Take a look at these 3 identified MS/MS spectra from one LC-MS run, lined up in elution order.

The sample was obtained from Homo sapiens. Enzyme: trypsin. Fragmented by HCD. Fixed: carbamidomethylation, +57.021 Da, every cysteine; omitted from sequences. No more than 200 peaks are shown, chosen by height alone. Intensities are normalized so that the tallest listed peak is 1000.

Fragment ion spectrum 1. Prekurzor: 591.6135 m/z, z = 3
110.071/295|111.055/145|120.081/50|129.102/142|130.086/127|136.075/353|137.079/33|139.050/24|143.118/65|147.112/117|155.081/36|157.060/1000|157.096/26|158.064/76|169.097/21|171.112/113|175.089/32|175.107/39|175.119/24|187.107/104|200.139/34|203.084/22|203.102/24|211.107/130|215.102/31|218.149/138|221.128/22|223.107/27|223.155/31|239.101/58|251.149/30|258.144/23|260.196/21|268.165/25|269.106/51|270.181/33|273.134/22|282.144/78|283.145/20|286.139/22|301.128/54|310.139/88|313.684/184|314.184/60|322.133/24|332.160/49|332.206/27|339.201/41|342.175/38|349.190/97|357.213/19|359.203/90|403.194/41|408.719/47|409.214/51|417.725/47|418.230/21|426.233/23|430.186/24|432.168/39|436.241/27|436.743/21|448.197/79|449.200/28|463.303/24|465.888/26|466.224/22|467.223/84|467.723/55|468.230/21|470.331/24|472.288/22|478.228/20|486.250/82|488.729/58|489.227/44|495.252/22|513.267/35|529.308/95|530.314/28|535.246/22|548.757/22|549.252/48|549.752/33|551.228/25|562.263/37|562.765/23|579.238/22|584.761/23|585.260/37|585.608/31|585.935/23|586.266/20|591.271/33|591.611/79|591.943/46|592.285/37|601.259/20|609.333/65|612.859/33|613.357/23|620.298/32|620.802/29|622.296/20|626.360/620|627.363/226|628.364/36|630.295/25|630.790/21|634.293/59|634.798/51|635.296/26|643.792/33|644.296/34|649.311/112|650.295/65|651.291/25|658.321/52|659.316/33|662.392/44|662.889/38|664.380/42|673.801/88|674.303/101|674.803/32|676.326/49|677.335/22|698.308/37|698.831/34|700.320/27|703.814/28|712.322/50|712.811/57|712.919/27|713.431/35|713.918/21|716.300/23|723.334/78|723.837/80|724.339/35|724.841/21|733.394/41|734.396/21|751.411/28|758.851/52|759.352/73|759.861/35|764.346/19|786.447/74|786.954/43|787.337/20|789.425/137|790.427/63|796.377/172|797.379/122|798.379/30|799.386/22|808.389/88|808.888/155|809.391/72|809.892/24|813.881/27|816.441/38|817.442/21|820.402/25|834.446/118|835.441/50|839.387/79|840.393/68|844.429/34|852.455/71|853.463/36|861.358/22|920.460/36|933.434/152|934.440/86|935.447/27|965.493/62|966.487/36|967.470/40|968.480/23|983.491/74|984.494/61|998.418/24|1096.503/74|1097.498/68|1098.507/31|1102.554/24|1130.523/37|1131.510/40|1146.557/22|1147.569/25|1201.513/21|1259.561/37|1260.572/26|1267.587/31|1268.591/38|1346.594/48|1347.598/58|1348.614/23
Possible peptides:
- [+42.0106]-DVAVSYYHFYHMAK, 0.90
Theoretical neutral mass: 1771.8028 Da; Precursor error: +8.9 ppm; Backbone bonds with an ion: 13 of 13
What each peak is: imm(H) = 110.071; imm(F) = 120.081; y1-H2O = 129.102; y1-NH3 = 130.086; imm(Y) = 136.075; imm(Y) isotope = 137.079; y1 = 147.112; y2-H2O = 200.139; y2 = 218.149; b2-H2O = 239.101; int AVS = 258.144; int VAV = 270.181; b3-H2O = 310.139; y3-NH3 = 332.160; y3 = 349.190; int VAVS = 357.213; int YHM = 432.168; int YHF = 448.197; int YHF isotope = 449.200; y7++ = 467.223; y7++ isotope = 467.723; y4 = 486.250; y8++ = 548.757; int FYHM = 579.238; precursor-H2O+++ = 585.608; precursor-NH3+++ = 585.935; precursor-NH3+++ isotope = 586.266; y5 = 649.311; y10++ = 673.801; y10++ isotope = 674.303; y10++ 2nd isotope = 674.803; b11-H2O++ = 703.814; b11++ = 712.811; y11++ = 723.334; y11++ isotope = 723.837; y11++ 2nd isotope = 724.339; y11++ 3rd isotope = 724.841; y12++ = 758.851; y12++ isotope = 759.352; y12++ 2nd isotope = 759.861; y6 = 796.377; y6 isotope = 797.379; y6 2nd isotope = 798.379; y6 3rd isotope = 799.386; y13++ = 808.389; y13++ isotope = 808.888; y13++ 2nd isotope = 809.391; y13++ 3rd isotope = 809.892; y7 = 933.434; y7 isotope = 934.440; y7 2nd isotope = 935.447; y8 = 1096.503; y8 isotope = 1097.498; y8 2nd isotope = 1098.507; y9 = 1259.561; y9 isotope = 1260.572; y10 = 1346.594; y10 isotope = 1347.598

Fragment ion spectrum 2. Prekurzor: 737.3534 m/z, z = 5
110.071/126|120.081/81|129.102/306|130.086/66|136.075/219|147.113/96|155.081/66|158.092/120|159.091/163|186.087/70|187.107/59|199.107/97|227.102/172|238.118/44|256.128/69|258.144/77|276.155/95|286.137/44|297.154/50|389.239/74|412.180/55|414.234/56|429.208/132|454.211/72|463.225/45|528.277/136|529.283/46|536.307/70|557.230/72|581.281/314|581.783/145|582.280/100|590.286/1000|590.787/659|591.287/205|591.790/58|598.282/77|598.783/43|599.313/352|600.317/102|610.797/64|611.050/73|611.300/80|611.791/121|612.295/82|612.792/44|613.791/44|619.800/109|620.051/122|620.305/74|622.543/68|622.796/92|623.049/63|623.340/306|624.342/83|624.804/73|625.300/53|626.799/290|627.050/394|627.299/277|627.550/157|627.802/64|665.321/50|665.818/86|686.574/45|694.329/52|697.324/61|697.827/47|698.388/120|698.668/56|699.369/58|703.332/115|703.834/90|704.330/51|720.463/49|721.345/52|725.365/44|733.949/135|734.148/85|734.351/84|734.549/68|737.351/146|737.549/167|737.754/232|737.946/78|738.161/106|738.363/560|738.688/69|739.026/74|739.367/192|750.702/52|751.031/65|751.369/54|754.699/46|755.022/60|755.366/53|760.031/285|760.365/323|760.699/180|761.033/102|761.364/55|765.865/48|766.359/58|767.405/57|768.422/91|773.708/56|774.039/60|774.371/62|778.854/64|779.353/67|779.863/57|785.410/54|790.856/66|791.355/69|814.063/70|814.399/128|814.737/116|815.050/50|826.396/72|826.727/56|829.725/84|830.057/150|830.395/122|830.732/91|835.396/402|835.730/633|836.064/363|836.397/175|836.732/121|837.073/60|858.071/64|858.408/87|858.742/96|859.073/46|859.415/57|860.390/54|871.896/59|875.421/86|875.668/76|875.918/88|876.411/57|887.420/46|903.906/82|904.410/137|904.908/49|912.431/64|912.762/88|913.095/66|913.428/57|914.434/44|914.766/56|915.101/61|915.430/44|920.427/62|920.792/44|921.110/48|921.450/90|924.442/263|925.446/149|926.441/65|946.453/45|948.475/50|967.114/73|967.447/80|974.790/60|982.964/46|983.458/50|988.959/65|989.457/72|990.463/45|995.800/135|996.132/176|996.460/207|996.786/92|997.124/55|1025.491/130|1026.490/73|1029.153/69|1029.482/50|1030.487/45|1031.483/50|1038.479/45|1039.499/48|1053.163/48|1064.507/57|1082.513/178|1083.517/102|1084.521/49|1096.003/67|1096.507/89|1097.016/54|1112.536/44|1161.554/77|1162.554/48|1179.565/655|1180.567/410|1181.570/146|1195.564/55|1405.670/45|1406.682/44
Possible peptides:
- NAKDVAVSYYHFYHM[+15.9949]AKVHPEPGTWDSFLEK, 0.99
Theoretical neutral mass: 3681.7351 Da; Precursor error: -1.2 ppm; Backbone bonds with an ion: 19 of 30; Source protein: Sulfotransferase 1A1 (SULT1A1, P50225); Protein's organism: Homo sapiens
What each peak is: imm(H) = 110.071; imm(F) = 120.081; y1-H2O = 129.102; y1-NH3 = 130.086; imm(Y) = 136.075; y1 = 147.113; int PG = 155.081; a2 = 158.092; imm(W) = 159.091; b2 = 186.087; int VS = 187.107; int PE-CO = 199.107; int PE = 227.102; b5-NH3++ = 256.128; y2-H2O = 258.144; y2 = 276.155; int DVA = 286.137; b3-NH3 = 297.154; y3 = 389.239; b4-NH3 = 412.180; int AKDV = 414.234; b4 = 429.208; y7-NH3++ = 454.211; b5 = 528.277; b5 isotope = 529.283; y4 = 536.307; int PGTWD = 557.230; y10-H2O++ = 581.281; y10-H2O++ isotope = 581.783; y10-H2O++ 2nd isotope = 582.280; y10++ = 590.286; y10++ isotope = 590.787; y10++ 2nd isotope = 591.287; y10++ 3rd isotope = 591.790; b6 = 599.313; b6 isotope = 600.317; y5 = 623.340; y5 isotope = 624.342; b11++ = 624.804; b11++ isotope = 625.300; y12-H2O++ = 694.329; b7 = 698.388; y12++ = 703.332; y12++ isotope = 703.834; y12++ 2nd isotope = 704.330; y6-NH3 = 721.345; precursor-NH3^5 = 733.949; precursor-NH3^5 isotope = 734.148; precursor-NH3^5 2nd isotope = 734.351; precursor-NH3^5 3rd isotope = 734.549; precursor^5 = 737.351; precursor^5 isotope = 737.549; precursor^5 2nd isotope = 737.754; b19+++ = 760.031; b19+++ isotope = 760.365; b19+++ 2nd isotope = 760.699; b19+++ 3rd isotope = 761.033; b8-H2O = 767.405; b8 = 785.410; b21+++ = 835.396; b21+++ isotope = 835.730; b21+++ 2nd isotope = 836.064; b21+++ 3rd isotope = 836.397; y21+++ = 858.071; y21+++ isotope = 858.408; y21+++ 2nd isotope = 858.742; y21+++ 3rd isotope = 859.073; y22+++ = 912.431; y22+++ isotope = 912.762; y22+++ 2nd isotope = 913.095; y22+++ 3rd isotope = 913.428; y7 = 924.442; y7 isotope = 925.446; y7 2nd isotope = 926.441; b9 = 948.475; y24+++ = 995.800; y24+++ isotope = 996.132; y24+++ 2nd isotope = 996.460; y8 = 1025.491; y8 isotope = 1026.490; y9-H2O = 1064.507; y9 = 1082.513; y9 isotope = 1083.517; y9 2nd isotope = 1084.521; y10-H2O = 1161.554; y10-H2O isotope = 1162.554; y10 = 1179.565; y10 isotope = 1180.567; y10 2nd isotope = 1181.570; y12 = 1405.670; y12 isotope = 1406.682

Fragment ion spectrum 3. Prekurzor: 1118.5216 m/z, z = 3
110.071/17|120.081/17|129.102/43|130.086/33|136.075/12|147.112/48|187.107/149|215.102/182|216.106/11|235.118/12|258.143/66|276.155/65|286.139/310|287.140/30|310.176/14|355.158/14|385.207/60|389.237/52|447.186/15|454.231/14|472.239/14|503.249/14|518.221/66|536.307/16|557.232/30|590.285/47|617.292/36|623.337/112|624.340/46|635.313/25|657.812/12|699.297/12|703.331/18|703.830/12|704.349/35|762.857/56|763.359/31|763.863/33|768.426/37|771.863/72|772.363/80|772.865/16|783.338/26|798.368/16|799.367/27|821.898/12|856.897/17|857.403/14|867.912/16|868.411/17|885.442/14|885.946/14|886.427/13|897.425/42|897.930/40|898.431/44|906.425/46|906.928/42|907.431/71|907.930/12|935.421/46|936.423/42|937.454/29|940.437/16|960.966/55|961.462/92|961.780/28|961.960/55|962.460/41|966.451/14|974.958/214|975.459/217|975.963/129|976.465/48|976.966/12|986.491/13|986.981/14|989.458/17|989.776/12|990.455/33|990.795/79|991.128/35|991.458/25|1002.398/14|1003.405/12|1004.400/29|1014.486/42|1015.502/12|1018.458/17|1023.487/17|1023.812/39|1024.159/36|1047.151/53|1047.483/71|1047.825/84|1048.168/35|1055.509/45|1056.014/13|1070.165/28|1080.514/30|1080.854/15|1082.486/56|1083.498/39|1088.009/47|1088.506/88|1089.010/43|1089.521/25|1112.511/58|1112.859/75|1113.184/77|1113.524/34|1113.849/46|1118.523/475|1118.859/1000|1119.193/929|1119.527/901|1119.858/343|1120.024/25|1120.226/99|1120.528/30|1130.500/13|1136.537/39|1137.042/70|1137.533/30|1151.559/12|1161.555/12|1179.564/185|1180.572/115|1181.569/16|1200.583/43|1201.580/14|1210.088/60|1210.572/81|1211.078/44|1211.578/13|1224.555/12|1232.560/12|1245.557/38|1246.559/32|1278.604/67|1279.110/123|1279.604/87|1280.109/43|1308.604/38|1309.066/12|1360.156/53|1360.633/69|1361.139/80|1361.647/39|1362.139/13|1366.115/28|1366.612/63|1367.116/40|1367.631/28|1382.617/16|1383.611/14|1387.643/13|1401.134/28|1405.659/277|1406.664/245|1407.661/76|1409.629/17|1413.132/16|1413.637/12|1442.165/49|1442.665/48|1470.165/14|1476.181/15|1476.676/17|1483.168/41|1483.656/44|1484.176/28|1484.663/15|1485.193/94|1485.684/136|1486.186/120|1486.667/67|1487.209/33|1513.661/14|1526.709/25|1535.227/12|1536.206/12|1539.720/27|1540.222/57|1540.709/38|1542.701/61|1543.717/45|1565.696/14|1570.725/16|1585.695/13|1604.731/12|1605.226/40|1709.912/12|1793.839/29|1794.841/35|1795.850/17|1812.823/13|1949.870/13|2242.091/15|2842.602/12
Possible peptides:
- DVAVSYYHFYHMAKVHPEPGTWDSFLEK, 0.99
Theoretical neutral mass: 3352.5652 Da; Precursor error: -6.6 ppm; Backbone bonds with an ion: 23 of 27; Source protein: Sulfotransferase 1A1 (SULT1A1, P50225); Protein's organism: Homo sapiens
What each peak is: imm(H) = 110.071; imm(F) = 120.081; y1-H2O = 129.102; y1-NH3 = 130.086; imm(Y) = 136.075; y1 = 147.112; a2 = 187.107; b2 = 215.102; b2 isotope = 216.106; int HP = 235.118; a3 = 258.143; y2 = 276.155; b3 = 286.139; b3 isotope = 287.140; b4 = 385.207; y3 = 389.237; b5-H2O = 454.231; b5 = 472.239; y4 = 536.307; int PGTWD = 557.232; y10++ = 590.285; b6-H2O = 617.292; y5 = 623.337; y5 isotope = 624.340; y12++ = 703.331; y12++ isotope = 703.830; y13-H2O++ = 762.857; y13-H2O++ isotope = 763.359; y13-H2O++ 2nd isotope = 763.863; y13++ = 771.863; y13++ isotope = 772.363; y13++ 2nd isotope = 772.865; b7 = 798.368; b14++ = 856.897; b14++ isotope = 857.403; y15++ = 885.442; y15++ isotope = 885.946; b15-H2O++ = 897.425; b15-H2O++ isotope = 897.930; b15-H2O++ 2nd isotope = 898.431; b15++ = 906.425; b15++ isotope = 906.928; y7-NH3 = 907.431; b8 = 935.421; b8 isotope = 936.423; b16-NH3++ = 966.451; b16++ = 974.958; b16++ isotope = 975.459; b16++ 2nd isotope = 975.963; b16++ 3rd isotope = 976.465; y17++ = 986.491; b17-H2O++ = 1014.486; b17++ = 1023.487; b9 = 1082.486; b9 isotope = 1083.498; b18++ = 1088.009; b18++ isotope = 1088.506; b18++ 2nd isotope = 1089.010; b18++ 3rd isotope = 1089.521; precursor-H2O+++ = 1112.511; precursor-NH3+++ = 1112.859; precursor-NH3+++ isotope = 1113.184; precursor-NH3+++ 2nd isotope = 1113.524; precursor-NH3+++ 3rd isotope = 1113.849; precursor+++ = 1118.523; precursor+++ isotope = 1118.859; precursor+++ 2nd isotope = 1119.193; precursor+++ 3rd isotope = 1119.527; b19++ = 1136.537; b19++ isotope = 1137.042; y10-H2O = 1161.555; y10 = 1179.564; y10 isotope = 1180.572; y10 2nd isotope = 1181.569; y20++ = 1210.088; b10 = 1245.557; b10 isotope = 1246.559; y21++ = 1278.604; y21++ isotope = 1279.110; y21++ 2nd isotope = 1279.604; y21++ 3rd isotope = 1280.109; y11 = 1308.604; y22++ = 1360.156; b23++ = 1366.115; b23++ isotope = 1366.612; b23++ 2nd isotope = 1367.116; b11 = 1382.617; b11 isotope = 1383.611; y12-H2O = 1387.643; b24-NH3++ = 1401.134; y12 = 1405.659; y12 isotope = 1406.664; y12 2nd isotope = 1407.661; b24++ = 1409.629; y24-H2O++ = 1476.181; y24-H2O++ isotope = 1476.676; b25++ = 1483.168; y24++ = 1485.193; y24++ isotope = 1485.684; y24++ 2nd isotope = 1486.186; b12 = 1513.661; b26++ = 1539.720; b26++ isotope = 1540.222; y13 = 1542.701; y13 isotope = 1543.717; b15-H2O = 1793.839; b15-NH3 = 1794.841; b15-NH3 isotope = 1795.850